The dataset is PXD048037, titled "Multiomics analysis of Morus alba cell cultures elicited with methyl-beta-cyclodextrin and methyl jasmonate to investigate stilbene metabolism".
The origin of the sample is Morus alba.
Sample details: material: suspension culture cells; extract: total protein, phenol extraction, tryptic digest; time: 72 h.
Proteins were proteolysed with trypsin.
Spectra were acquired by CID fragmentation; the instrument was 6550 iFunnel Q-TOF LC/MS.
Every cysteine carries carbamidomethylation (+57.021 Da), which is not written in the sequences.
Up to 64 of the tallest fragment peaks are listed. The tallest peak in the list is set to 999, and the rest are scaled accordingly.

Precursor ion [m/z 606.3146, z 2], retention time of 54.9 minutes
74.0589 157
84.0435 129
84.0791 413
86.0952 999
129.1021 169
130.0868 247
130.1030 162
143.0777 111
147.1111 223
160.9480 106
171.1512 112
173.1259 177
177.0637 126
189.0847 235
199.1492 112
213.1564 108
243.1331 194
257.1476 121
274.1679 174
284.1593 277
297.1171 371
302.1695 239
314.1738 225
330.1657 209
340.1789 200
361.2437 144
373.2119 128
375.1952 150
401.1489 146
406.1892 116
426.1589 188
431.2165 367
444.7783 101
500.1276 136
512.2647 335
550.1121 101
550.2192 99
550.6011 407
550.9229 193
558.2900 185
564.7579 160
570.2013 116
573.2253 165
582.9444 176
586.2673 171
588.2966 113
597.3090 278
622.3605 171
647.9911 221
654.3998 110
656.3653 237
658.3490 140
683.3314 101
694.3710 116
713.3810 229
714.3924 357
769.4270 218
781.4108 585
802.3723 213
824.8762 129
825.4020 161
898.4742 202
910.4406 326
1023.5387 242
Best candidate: TSLESTVEAFK (prob. 99%)
Modifications: none
Chemical formula: C53H86N12O20
Precursor error: +5.4 ppm
Share of listed intensity explained: 42%
Bond coverage: 5 of 10
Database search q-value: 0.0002
Protein: Ubiquilin-1 (L484_006581, W9S8S6)
Order taken from the database: T1-S2, T6-F10
Marked peaks:
- y1+, 147.11
- y6+, 694.37
- y7+, 781.41
- y8+, 910.44
- y9+, 1023.54
- y9++, 512.26
- b2+, 189.08
- b3+, 302.17
- b4+, 431.22
- y1-H2O+, 129.10
- y1-NH3+, 130.09
- b3-H2O+, 284.16
- a1+, 74.06
- parent-H2O++, 597.31
- internal SLE, 330.17
- imm E-H2O, 84.04
- imm K-NH3, 84.08
- imm L/I, 86.10